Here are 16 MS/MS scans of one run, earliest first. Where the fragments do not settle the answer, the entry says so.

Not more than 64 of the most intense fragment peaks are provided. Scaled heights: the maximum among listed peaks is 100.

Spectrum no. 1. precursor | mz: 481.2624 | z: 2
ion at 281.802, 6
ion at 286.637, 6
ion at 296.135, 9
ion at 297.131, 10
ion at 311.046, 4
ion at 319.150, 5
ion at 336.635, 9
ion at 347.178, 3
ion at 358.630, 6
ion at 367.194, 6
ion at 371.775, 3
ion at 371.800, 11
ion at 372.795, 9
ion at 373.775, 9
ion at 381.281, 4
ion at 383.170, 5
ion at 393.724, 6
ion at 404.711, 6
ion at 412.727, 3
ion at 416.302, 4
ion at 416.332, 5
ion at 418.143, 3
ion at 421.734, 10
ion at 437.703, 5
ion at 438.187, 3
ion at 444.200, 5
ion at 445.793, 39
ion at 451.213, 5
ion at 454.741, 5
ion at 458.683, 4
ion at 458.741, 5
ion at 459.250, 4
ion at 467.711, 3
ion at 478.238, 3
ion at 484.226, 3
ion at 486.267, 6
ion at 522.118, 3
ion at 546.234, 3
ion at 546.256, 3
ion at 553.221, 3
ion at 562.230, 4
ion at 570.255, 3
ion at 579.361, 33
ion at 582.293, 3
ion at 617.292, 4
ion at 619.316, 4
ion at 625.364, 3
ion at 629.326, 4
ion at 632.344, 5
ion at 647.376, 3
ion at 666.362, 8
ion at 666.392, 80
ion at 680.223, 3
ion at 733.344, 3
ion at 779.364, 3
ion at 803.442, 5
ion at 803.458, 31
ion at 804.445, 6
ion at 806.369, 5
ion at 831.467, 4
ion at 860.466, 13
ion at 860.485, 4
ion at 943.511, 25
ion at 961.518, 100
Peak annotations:
| m/z | ion |
|---|---|
| 416.302 | y3 +IKR |
| 579.361 | y4 +Y |
| 666.392 | y5 +S |
| 803.458 | y6 +H |
| 860.466 | y7 +G |
| 296.135 | b3 +TGH |
| 383.170 | b4 +S |
| 546.234 | b5 +Y |
| 393.724 | y6-NH3²⁺ |
| 421.734 | y7-H2O²⁺ |
| 961.518 | precursor |
Interpretation: TGHSYIKR
Probability: 99%

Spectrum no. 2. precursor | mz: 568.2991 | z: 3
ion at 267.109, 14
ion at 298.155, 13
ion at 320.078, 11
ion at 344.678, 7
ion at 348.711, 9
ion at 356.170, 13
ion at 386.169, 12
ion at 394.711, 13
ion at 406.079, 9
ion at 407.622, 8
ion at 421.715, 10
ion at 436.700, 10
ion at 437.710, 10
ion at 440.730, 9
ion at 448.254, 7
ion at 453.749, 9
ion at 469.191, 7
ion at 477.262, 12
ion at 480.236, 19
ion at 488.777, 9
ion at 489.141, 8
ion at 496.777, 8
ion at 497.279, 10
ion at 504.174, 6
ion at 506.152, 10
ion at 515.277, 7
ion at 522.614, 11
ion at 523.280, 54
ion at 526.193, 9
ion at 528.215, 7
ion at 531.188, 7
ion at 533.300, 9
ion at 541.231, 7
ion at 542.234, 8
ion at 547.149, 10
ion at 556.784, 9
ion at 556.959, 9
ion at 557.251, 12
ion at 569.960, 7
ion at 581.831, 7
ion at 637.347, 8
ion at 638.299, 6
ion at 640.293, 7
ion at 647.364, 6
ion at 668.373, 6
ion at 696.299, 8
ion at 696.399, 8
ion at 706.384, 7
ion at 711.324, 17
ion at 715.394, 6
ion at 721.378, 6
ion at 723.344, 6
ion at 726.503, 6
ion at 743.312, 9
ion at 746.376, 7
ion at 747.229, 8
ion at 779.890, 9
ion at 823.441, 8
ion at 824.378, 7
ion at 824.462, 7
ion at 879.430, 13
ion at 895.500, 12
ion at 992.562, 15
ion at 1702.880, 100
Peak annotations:
| m/z | ion |
|---|---|
| 696.399 | y6 |
| 348.711 | y6²⁺ |
| 824.462 | y7 +Q |
| 895.500 | y8 +A |
| 448.254 | y8²⁺ |
| 992.562 | y9 +P |
| 496.777 | y9²⁺ |
| 581.831 | y11²⁺ +VA |
| 522.614 | y14³⁺ +HHE |
| 541.231 | b4 |
| 640.293 | b5 +V |
| 711.324 | b6 +A |
| 356.170 | b6²⁺ |
| 879.430 | b8 +PA |
| 637.347 | y12-H2O²⁺ |
| 1702.880 | precursor |
Interpretation: HHHEVAPAQHELGLK
Probability: 90%

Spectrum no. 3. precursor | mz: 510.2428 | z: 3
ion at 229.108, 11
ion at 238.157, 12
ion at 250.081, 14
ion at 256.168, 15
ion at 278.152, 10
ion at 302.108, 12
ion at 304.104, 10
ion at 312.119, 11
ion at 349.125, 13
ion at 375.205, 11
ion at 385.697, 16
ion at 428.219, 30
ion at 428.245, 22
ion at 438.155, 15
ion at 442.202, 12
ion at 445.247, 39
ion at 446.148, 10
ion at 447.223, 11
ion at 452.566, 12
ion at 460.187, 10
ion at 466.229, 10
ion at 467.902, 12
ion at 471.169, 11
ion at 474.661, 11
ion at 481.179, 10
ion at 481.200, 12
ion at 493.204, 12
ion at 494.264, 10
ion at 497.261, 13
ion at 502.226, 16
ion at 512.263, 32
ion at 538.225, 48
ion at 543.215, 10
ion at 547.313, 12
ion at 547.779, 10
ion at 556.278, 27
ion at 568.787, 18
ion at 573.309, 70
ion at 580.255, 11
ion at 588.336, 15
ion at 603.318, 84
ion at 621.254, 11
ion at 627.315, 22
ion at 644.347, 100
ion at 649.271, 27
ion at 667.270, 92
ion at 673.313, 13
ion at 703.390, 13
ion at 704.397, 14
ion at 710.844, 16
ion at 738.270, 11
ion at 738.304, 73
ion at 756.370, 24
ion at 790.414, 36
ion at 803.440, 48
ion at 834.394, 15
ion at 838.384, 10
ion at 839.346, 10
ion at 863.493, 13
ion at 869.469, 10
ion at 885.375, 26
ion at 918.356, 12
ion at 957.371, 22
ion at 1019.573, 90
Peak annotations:
| m/z | ion |
|---|---|
| 445.247 | y4 |
| 573.309 | y5 +Q |
| 644.347 | y6 +A |
| 538.225 | b5 |
| 667.270 | b6 +E |
| 738.304 | b7 +A |
| 885.375 | b8 +F |
| 556.278 | y5-NH3 |
| 627.315 | y6-NH3 |
Interpretation: HAEEAEAFAQAQAR
Probability: 90%

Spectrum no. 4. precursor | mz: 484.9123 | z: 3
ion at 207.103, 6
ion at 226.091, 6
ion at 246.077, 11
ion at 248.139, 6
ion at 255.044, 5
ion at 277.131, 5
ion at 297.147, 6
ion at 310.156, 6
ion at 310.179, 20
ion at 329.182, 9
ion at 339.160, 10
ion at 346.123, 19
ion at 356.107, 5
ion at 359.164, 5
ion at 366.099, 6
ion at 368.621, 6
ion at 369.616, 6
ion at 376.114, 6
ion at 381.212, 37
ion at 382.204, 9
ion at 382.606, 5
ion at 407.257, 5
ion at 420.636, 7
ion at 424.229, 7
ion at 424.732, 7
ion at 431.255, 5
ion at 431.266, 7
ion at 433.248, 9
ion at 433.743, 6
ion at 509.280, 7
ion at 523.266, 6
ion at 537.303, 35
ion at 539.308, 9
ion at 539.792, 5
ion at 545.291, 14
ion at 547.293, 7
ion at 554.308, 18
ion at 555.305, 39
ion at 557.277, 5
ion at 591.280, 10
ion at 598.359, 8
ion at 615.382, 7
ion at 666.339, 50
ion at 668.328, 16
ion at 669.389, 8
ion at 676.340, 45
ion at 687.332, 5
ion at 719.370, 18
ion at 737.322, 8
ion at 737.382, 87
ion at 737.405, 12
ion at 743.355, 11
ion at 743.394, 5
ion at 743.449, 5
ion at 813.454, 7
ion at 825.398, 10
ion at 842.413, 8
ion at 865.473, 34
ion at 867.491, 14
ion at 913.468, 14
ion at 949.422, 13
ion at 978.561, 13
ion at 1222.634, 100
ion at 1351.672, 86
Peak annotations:
| m/z | ion |
|---|---|
| 310.179 | y2 +YK |
| 381.212 | y3 +A |
| 537.303 | y5 +GV |
| 666.339 | y6 +E |
| 737.382 | y7 +A |
| 865.473 | y8 +K |
| 433.248 | y8²⁺ |
| 978.561 | y9 +L |
| 554.308 | y10²⁺ +E |
| 1222.634 | y11 +D |
| 1351.672 | y12 +E |
| 676.340 | y12²⁺ |
| 346.123 | b3 +TED |
| 719.370 | y7-H2O |
| 424.229 | y8-H2O²⁺ |
| 424.732 | y8-NH3²⁺ |
| 545.291 | y10-H2O²⁺ |
| 329.182 | int. KAE |
Interpretation: TEDELKAEGVAYK
Probability: 99%

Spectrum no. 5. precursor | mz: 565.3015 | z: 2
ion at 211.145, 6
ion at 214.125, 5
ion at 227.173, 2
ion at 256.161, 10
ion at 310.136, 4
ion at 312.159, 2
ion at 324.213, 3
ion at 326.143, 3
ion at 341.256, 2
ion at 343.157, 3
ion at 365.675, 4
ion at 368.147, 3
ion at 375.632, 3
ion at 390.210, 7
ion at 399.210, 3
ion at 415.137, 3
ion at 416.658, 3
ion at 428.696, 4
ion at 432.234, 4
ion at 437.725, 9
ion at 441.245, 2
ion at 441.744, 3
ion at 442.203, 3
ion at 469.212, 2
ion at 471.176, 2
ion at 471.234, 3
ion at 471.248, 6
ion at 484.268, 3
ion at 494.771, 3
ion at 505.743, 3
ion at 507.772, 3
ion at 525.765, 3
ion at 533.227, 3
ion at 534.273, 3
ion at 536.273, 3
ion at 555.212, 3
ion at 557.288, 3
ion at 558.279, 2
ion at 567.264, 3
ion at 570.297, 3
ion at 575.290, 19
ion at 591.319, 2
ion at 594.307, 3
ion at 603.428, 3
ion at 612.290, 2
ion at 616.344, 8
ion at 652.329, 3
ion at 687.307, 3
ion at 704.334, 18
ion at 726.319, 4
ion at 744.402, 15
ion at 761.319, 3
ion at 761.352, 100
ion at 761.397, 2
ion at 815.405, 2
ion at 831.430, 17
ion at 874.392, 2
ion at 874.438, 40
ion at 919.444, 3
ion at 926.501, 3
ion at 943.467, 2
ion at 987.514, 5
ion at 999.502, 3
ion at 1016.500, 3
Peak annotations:
| m/z | ion |
|---|---|
| 761.352 | y7 |
| 874.438 | y8 +L |
| 437.725 | y8²⁺ |
| 987.514 | y9 +L |
| 256.161 | b3 +AAL |
Interpretation: AALLEMDPAAK
Probability: 30%
Other possibilities: LGQSGANDLVR (prob. 15%)
The evidence is split between these peptides.

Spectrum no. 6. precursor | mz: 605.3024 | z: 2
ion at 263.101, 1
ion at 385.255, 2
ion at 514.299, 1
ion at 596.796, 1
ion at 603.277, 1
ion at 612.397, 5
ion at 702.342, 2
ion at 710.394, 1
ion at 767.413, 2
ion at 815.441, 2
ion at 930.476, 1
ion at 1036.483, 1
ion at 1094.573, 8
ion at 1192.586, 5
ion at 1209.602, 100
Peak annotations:
| m/z | ion |
|---|---|
| 385.255 | y3 +PIR |
| 612.397 | y5 +AR |
| 1094.573 | y9 |
| 263.101 | b2 +DF |
| 710.394 | y6-NH3 |
| 767.413 | y7-NH3 |
| 930.476 | y8-NH3 |
| 596.796 | precursor-NH3²⁺ |
| 1209.602 | precursor |
Interpretation: DFYGDARPIR
Probability: 90%

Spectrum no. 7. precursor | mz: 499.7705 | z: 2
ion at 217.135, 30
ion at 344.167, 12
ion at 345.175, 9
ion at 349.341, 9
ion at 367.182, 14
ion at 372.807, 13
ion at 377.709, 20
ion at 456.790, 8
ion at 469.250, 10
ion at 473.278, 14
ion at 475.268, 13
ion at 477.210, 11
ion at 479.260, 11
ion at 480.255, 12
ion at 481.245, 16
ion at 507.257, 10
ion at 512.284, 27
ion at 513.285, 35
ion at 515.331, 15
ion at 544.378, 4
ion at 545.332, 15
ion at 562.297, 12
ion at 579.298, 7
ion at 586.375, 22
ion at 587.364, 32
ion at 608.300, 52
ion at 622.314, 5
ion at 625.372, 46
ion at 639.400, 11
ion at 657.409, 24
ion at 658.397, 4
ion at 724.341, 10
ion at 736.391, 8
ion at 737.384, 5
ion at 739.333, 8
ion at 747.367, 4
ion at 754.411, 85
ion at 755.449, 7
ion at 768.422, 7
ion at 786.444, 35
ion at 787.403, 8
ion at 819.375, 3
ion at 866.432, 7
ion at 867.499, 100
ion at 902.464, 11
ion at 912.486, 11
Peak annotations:
| m/z | ion |
|---|---|
| 512.284 | y4 |
| 625.372 | y5 +L |
| 754.411 | y6 +E |
| 377.709 | y6²⁺ |
| 867.499 | y7 +L |
| 736.391 | y6-H2O |
| 737.384 | y6-NH3 |
| 469.250 | b4-H2O |
| 217.135 | a2 |
| 479.260 | int. LHDL |
Interpretation: MLELHDLK
Probability: 99%

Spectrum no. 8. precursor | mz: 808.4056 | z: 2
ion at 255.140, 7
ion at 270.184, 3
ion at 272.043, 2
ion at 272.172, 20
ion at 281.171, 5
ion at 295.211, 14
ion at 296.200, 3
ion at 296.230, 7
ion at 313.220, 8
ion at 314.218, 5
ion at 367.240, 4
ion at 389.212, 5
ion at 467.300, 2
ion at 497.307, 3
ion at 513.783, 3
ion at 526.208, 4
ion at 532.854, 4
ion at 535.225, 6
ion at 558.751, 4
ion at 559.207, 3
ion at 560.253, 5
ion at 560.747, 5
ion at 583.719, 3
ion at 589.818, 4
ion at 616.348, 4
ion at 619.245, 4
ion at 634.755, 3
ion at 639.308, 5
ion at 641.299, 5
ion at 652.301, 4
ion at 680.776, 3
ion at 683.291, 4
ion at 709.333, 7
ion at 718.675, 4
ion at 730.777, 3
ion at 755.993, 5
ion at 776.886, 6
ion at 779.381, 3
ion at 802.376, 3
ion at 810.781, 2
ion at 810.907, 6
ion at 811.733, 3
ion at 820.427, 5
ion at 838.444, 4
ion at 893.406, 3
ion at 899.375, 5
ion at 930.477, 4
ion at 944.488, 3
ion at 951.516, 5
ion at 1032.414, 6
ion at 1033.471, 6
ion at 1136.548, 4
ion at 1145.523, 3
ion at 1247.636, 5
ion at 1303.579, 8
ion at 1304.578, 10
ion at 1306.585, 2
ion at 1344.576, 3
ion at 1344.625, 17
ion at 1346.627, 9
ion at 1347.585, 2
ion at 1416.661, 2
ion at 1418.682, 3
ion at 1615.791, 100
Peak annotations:
| m/z | ion |
|---|---|
| 272.172 | y2 +PR |
| 893.406 | y7 |
| 560.253 | y9²⁺ +PE |
| 1303.579 | y11 +PS |
| 652.301 | y11²⁺ |
| 1416.661 | y12 +L |
| 313.220 | b3 +AKL |
| 497.307 | b5 +PS |
| 838.444 | b8 +PED |
| 951.516 | b9 +I |
| 1344.625 | b12 +YDD |
| 295.211 | b3-H2O |
| 296.200 | b3-NH3 |
| 820.427 | b8-H2O |
| 1615.791 | precursor |
| 1304.578 | y11+i |
Interpretation: AKLPSPEDIYDDPR
Probability: 99%

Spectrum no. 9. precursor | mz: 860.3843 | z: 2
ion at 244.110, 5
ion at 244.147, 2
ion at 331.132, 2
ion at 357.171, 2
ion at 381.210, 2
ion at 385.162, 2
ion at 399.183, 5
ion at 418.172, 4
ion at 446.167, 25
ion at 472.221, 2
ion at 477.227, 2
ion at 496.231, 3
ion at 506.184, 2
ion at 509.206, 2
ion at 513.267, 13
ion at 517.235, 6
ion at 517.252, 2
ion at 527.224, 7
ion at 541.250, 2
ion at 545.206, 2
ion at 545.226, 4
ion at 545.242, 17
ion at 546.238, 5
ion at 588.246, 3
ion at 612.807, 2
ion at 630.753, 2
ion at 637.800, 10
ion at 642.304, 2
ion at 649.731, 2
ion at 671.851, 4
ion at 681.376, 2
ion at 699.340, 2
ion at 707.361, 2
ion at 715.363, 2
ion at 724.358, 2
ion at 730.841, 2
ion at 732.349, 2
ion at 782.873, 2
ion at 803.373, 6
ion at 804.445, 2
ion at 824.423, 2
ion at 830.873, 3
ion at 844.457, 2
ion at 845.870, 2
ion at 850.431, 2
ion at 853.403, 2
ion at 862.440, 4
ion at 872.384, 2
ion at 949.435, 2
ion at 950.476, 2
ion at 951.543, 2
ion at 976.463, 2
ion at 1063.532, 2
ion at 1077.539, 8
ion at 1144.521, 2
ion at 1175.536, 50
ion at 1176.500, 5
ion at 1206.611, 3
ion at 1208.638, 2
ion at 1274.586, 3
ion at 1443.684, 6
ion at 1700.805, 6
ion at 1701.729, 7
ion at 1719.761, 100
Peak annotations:
| m/z | ion |
|---|---|
| 949.435 | y7 |
| 1175.536 | y9 +PE |
| 1274.586 | y10 +V |
| 637.800 | y10²⁺ |
| 730.841 | y11²⁺ +W |
| 446.167 | b4 |
| 545.242 | b5 +V |
| 872.384 | b8 +PET |
| 715.363 | y5-H2O |
| 527.224 | b5-H2O |
| 418.172 | a4 |
| 1719.761 | precursor |
Interpretation: DSGWVPETDEDKWR
Probability: 90%

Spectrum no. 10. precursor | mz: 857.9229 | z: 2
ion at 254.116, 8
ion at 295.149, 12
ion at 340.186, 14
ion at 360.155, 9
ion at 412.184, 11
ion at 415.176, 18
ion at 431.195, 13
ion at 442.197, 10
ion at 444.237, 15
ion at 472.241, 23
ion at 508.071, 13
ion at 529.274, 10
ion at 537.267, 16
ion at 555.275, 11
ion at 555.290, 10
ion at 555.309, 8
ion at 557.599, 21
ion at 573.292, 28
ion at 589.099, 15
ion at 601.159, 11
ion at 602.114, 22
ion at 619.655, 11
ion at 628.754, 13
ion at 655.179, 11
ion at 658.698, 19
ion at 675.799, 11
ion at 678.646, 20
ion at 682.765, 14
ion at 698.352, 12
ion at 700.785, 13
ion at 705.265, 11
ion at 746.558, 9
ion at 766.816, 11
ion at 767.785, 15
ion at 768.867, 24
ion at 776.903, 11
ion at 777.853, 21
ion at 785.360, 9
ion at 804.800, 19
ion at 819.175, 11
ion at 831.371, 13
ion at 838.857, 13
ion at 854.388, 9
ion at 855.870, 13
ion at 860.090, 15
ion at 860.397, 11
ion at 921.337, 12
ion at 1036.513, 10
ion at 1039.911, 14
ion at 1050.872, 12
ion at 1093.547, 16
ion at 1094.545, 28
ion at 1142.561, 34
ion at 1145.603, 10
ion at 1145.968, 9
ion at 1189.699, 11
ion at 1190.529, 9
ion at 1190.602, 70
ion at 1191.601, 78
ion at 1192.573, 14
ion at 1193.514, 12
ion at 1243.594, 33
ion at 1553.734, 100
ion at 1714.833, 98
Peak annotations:
| m/z | ion |
|---|---|
| 698.352 | y6 |
| 1142.561 | y10 |
| 472.241 | b5 |
| 573.292 | b6 +T |
| 1243.594 | b12 |
| 1714.833 | precursor |
Interpretation: SEAALTPAFEEPEAPR
Probability: 90%

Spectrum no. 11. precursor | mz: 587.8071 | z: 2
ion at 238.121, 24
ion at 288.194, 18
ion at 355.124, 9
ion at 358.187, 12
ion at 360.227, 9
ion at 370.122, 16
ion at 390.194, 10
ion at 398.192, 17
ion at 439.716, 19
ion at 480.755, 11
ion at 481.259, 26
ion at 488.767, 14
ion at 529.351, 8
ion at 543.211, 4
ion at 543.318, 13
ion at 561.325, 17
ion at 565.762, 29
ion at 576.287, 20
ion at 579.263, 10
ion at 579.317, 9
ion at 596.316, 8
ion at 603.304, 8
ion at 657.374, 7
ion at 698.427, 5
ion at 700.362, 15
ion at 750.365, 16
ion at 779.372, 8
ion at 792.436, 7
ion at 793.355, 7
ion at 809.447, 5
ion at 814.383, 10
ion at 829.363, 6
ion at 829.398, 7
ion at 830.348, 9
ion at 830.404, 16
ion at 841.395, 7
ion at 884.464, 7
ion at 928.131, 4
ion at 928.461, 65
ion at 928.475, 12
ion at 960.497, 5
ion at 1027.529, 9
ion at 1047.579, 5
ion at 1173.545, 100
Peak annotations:
| m/z | ion |
|---|---|
| 700.362 | y6 |
| 829.398 | y7 +E |
| 928.475 | y8 +V |
| 1027.529 | y9 +V |
Interpretation: FVVELPDARE
Probability: 90%

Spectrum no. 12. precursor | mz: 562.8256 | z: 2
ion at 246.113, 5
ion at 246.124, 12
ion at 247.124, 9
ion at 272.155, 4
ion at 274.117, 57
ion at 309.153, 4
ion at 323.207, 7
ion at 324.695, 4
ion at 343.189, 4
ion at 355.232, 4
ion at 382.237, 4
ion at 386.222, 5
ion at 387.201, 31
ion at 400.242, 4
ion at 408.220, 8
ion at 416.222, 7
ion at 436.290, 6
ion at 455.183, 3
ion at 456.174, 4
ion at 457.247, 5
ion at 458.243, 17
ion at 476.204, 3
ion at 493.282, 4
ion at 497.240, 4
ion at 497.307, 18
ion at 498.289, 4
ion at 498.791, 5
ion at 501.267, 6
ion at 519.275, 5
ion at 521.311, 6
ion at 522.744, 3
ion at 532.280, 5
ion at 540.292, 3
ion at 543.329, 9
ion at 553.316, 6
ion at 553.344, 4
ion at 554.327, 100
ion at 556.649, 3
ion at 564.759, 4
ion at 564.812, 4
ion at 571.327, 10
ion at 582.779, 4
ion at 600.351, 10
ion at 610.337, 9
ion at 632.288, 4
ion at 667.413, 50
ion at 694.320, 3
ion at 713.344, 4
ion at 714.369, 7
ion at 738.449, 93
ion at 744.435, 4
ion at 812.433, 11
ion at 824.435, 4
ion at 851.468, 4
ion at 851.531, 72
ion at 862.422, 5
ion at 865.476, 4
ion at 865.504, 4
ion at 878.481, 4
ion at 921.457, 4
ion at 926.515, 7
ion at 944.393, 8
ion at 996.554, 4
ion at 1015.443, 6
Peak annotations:
| m/z | ion |
|---|---|
| 497.307 | y5 |
| 554.327 | y6 +G |
| 667.413 | y7 +L |
| 738.449 | y8 +A |
| 851.531 | y9 +I |
| 274.117 | b2 +SW |
| 387.201 | b3 +I |
| 458.243 | b4 +A |
| 571.327 | b5 +L |
| 553.316 | b5-H2O |
| 610.337 | b6-H2O |
| 246.124 | a2 |
| 543.329 | a5 |
| 355.232 | int. IALG |
Interpretation: SWIALGPPVGK
Probability: 99%

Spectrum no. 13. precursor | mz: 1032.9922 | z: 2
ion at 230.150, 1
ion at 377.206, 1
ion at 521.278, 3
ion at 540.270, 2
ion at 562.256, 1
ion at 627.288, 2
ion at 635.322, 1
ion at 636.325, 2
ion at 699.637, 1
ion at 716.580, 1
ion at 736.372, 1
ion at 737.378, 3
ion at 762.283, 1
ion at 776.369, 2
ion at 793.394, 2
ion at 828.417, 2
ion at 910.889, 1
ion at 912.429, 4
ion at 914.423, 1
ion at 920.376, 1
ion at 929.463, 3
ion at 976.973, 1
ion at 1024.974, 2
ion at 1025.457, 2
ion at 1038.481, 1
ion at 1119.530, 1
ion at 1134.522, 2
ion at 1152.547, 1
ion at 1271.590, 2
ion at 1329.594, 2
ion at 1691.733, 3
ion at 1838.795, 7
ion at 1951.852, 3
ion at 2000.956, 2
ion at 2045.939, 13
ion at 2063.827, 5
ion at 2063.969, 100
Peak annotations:
| m/z | ion |
|---|---|
| 377.206 | y3 +ETK |
| 540.270 | y4 +Y |
| 627.288 | y5 +S |
| 912.429 | y8 +PTS |
| 1271.590 | y11 +PDF |
| 521.278 | b4 |
| 635.322 | b5 +N |
| 736.372 | b6 +T |
| 793.394 | b7 +G |
| 1152.547 | b10 +PDF |
| 230.150 | y2-H2O |
| 910.889 | y16-NH3²⁺ |
| 776.369 | b7-NH3 |
| 1134.522 | b10-H2O |
| 2063.969 | precursor |
| 636.325 | b5+i |
| 737.378 | b6+i |
Interpretation: ILFM[Oxidation]NTGPDFPTSSYETK selected as M+1
Probability: 90%

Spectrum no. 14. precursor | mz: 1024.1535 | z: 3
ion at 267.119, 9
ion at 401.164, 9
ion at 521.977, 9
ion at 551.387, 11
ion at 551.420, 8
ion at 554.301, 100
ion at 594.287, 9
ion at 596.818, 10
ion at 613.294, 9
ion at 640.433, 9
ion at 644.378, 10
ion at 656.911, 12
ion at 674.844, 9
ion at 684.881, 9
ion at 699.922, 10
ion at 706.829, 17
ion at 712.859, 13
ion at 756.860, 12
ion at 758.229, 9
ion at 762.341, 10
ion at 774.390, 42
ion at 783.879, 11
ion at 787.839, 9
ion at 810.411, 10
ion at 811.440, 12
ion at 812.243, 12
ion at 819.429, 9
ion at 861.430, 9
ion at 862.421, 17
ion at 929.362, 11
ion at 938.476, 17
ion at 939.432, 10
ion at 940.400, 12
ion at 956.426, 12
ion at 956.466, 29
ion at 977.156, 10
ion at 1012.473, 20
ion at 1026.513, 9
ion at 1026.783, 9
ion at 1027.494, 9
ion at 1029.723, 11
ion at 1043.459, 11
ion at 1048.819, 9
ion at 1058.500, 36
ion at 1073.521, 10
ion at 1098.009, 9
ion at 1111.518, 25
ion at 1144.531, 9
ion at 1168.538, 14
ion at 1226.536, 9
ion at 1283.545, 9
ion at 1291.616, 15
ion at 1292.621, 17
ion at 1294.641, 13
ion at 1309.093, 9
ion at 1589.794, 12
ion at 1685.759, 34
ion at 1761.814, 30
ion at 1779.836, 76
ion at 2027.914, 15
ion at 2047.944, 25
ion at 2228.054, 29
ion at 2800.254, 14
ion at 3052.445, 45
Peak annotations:
| m/z | ion |
|---|---|
| 554.301 | y5 |
| 774.390 | y7 +GY |
| 861.430 | y8 +S |
| 1111.518 | y10 +SY |
| 1168.538 | y11 +G |
| 1283.545 | y12 +D |
| 1779.836 | y17 |
| 2027.914 | y19 +TF |
| 2228.054 | y21 +IS |
| 956.466 | b9 |
| 1144.531 | b11 +ST |
| 1291.616 | b12 +F |
| 1761.814 | y17-H2O |
| 938.476 | b9-H2O |
| 939.432 | b9-NH3 |
| 401.164 | int. DDGL |
| 1292.621 | b12+i |
Interpretation: NLTNDDGLISTFPTVAQDGSYSGYPNAPR
Probability: 90%

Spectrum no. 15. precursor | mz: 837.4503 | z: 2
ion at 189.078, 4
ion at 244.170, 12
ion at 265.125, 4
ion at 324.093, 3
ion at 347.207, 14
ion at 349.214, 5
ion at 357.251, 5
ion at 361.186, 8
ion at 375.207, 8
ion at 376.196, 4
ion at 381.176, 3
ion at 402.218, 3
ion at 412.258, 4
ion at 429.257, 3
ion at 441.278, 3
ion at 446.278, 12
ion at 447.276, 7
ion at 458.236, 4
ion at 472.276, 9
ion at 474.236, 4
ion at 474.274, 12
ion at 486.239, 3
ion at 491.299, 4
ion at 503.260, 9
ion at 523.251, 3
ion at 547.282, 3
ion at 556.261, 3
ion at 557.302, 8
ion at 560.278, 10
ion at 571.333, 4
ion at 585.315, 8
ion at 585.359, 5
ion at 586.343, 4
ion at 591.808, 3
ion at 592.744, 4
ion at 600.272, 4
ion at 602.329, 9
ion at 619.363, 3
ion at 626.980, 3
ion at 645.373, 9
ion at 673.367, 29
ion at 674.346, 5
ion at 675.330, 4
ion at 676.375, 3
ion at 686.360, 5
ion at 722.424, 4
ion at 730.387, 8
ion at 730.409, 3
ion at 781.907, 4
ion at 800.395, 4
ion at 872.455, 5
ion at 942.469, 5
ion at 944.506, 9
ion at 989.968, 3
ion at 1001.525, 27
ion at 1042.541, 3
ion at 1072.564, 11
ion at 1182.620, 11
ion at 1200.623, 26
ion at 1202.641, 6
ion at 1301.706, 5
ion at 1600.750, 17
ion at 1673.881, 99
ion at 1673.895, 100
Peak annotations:
| m/z | ion |
|---|---|
| 244.170 | y2 +PK |
| 357.251 | y3 +I |
| 472.276 | y4 +D |
| 585.359 | y5 +I |
| 944.506 | y8 +PDF |
| 1001.525 | y9 +G |
| 1072.564 | y10 +A |
| 1200.623 | y11 +Q |
| 375.207 | b4 |
| 474.274 | b5 +V |
| 602.329 | b6 +Q |
| 673.367 | b7 +A |
| 730.387 | b8 +G |
| 942.469 | b10 +PD |
| 1182.620 | y11-H2O |
| 591.808 | y11-H2O²⁺ |
| 347.207 | a4 |
| 446.278 | a5 |
| 645.373 | a7 |
| 1673.895 | precursor |
| 361.186 | int. GGFV |
Interpretation: LGGFVQAGPDFIDIPK
Probability: 99%

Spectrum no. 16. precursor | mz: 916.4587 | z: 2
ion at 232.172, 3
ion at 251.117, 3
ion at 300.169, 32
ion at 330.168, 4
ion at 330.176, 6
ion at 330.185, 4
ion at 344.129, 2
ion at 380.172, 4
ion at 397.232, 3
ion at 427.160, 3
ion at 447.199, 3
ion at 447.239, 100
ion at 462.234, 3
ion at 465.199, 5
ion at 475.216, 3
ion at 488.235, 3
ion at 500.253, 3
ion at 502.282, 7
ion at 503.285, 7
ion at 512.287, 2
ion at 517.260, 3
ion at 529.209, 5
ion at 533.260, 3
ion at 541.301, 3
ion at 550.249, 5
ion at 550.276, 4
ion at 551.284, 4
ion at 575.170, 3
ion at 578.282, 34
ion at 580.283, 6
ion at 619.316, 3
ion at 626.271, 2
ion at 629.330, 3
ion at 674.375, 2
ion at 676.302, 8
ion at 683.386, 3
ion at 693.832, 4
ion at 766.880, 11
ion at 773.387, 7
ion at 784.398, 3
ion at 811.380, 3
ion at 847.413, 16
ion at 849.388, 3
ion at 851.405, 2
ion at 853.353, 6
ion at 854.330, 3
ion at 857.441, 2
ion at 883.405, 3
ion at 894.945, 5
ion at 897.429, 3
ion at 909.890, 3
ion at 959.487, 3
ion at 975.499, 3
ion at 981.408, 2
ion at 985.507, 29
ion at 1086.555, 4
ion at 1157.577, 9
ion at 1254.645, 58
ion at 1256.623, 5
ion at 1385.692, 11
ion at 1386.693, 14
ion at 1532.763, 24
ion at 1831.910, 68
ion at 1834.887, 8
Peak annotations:
| m/z | ion |
|---|---|
| 676.302 | y7 |
| 985.507 | y10 +PVL |
| 1086.555 | y11 +T |
| 1157.577 | y12 +A |
| 1254.645 | y13 +P |
| 1385.692 | y14 +M |
| 1532.763 | y15 +F |
| 766.880 | y15²⁺ |
| 300.169 | b2 +LW |
| 447.239 | b3 +F |
| 578.282 | b4 +M |
| 847.413 | b7 +PAT |
| 619.316 | y13-NH3²⁺ |
| 851.405 | y16-NH3²⁺ |
| 1831.910 | precursor |
| 465.199 | int. WFM |
| 1386.693 | y14+i |
Interpretation: LWFMPATPVLSNGGADR
Probability: 90%

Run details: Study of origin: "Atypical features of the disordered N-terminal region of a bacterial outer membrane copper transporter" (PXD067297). The biological source of the sample is Caulobacter vibrioides NA1000. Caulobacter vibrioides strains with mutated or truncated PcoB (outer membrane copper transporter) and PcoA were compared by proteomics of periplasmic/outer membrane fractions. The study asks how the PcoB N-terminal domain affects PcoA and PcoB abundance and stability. The sample: strain: NA1000; medium: PYE. The peptides result from digestion with trypsin. Spectra from timsTOF Pro.